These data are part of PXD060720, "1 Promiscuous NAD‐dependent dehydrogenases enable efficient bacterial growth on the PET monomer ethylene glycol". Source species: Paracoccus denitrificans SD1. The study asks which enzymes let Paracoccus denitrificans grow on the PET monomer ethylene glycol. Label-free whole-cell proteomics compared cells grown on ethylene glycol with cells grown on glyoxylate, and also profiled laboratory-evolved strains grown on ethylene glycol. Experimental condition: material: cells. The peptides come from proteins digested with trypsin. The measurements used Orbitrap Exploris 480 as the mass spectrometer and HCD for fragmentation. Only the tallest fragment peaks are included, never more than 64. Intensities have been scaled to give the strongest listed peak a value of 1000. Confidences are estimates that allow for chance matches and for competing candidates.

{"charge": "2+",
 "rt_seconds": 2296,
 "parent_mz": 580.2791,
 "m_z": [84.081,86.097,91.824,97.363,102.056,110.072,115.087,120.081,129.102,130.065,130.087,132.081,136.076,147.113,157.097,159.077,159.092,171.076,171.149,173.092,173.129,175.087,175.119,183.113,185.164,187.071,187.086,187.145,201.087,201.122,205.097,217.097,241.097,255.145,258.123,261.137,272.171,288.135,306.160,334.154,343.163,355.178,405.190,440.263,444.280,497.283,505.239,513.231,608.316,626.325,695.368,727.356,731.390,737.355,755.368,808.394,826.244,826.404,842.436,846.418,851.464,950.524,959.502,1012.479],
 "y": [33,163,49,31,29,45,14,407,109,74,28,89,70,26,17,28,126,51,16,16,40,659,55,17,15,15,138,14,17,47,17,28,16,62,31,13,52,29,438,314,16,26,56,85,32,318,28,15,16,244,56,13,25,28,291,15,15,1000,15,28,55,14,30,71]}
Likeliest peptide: FWAEEGPAPR
Estimated confidence: near certain, 99%
Close rivals: none in contention
Chemical formula: C54H74N14O15
Monoisotopic mass: 1158.5458 Da
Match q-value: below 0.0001
Source protein: Multisubunit potassium/proton antiporter, PhaD subunit (Pden_1287, A1B1J8)
Species: Paracoccus denitrificans
Neutral mass: 1158.544 Da
Matched peaks: 102.056 imm(E), 120.081 imm(F), 159.077 EG-CO internal, 159.092 imm(W), 173.092 AE-CO internal, 175.119 y1, 187.071 EG internal, 201.087 AE internal, 255.145 y2-NH3, 258.123 WA internal, 272.171 y2, 306.160 a2, 334.154 b2, 405.190 b3, 440.263 y4, 497.283 y5, 608.316 y6-H2O, 626.325 y6, 737.355 y7-H2O, 755.368 y7, 808.394 y8-H2O, 826.404 y8, 1012.479 y9
Further peaks fit a co-eluting peptide: VTLDATDPISK [z=2] - 147.113 y1, 201.122 b2, 444.280 y4, 731.390 y7, 846.418 y8, 959.502 y9